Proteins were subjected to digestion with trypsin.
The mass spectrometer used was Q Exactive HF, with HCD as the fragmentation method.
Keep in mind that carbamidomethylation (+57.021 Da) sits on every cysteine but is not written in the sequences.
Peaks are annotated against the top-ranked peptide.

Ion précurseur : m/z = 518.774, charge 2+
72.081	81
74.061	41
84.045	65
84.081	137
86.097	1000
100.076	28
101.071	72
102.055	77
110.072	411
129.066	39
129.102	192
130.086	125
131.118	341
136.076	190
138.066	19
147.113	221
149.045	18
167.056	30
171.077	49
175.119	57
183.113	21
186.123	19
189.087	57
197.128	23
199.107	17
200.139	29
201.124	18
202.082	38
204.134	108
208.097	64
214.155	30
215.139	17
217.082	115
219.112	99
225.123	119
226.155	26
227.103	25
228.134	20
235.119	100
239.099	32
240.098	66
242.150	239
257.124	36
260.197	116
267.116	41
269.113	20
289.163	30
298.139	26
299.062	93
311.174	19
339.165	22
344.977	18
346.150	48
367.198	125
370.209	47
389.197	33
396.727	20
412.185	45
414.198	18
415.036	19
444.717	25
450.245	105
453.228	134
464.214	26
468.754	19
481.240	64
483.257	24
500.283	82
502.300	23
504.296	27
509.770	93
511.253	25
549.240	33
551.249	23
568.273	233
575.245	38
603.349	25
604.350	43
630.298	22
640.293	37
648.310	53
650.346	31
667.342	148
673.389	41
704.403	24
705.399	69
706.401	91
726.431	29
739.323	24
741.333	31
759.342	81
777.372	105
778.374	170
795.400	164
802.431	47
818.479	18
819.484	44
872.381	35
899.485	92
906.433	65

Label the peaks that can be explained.
147.113: y_1, 204.134: y_2, 367.198: y_3, 481.240: y_4, 568.273: y_5, 667.342: y_6, 795.400: y_7, 242.150: b_2, 370.209: b_3, 129.102: y_1-H2O, 130.086: y_1-NH3, 186.123: y_2-H2O, 464.214: y_4-NH3, 551.249: y_5-NH3, 778.374: y_7-NH3, 389.197: y_7-H2O++, 906.433: y_8-NH3, 453.228: y_8-H2O++, 225.123: b_2-NH3, 214.155: a_2, 509.770: p-H2O++, 200.139: internal QV-CO, 202.082: internal SN, 228.134: internal QV, 257.124: internal QQ, 72.081: imm V, 84.045: imm Q-NH3, 84.081: imm K-NH3, 86.097: imm L/I, 101.071: imm Q, 136.076: imm Y

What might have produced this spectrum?
LQQVSNYGK (0.99)

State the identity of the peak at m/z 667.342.
The ion at m/z 667.342 is y_6, corresponding to the last 6 residues (VSNYGK), charge 1+.

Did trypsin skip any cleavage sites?
It has none.

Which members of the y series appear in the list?
y1, y2, y3, y4, y5, y6 and y7.